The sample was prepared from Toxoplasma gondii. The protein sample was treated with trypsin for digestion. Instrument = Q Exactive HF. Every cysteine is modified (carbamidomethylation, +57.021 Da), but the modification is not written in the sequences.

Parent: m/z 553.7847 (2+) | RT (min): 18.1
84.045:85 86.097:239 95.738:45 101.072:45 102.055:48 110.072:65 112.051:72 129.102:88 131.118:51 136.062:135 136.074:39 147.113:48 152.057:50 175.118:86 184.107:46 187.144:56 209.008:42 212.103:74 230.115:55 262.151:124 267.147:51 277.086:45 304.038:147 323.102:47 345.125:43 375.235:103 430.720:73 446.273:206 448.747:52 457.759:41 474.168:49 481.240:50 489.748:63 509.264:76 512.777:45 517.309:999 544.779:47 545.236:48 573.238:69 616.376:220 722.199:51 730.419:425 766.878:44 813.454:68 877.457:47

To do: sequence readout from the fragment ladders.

The neutral mass calculated from the precursor m/z 553.7847 and charge 2+ is 1105.555 Da.

Start at 19.018 (water plus a proton) and follow the y series from the C-terminus:
y1 175.118: +156.100 = R
y2 262.151: +87.033 = S
y3 375.235: +113.084 = L/I
y4 446.273: +71.038 = A
y5 517.309: +71.036 = A
y6 616.376: +99.067 = V
y7 730.419: +114.043 = N
y8 877.457: +147.038 = M(+15.99)
From the last y ion to the intact peptide (MH+): 229.11 = tentatively Q + T, order unknown

These steps get as far as {229.11}M[+15.9949]NVAALSR, leaving the gaps open. I and L are not distinguished.

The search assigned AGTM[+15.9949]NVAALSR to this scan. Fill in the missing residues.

229.11: AGT, 229.106 by calculation
Whole peptide: calculated 1105.555 Da, measured 1105.555.

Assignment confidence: firm, 99%
Annotated peaks:
* 86.097 = immonium L/I
* 101.072 = a2
* 175.118 = y1
* 212.103 = b3-H2O
* 230.115 = b3
* 262.151 = y2
* 375.235 = y3
* 430.720 = y8-NH3++
* 446.273 = y4
* 457.759 = y9-CH4SO++
* 474.168 = b5-NH3
* 481.240 = y9-NH3++
* 489.748 = y9++
* 509.264 = y10-H2O++
* 517.309 = y5
* 544.779 = p-H2O++
* 573.238 = b6-NH3
* 616.376 = y6
* 730.419 = y7
* 813.454 = y8-CH4SO
* 877.457 = y8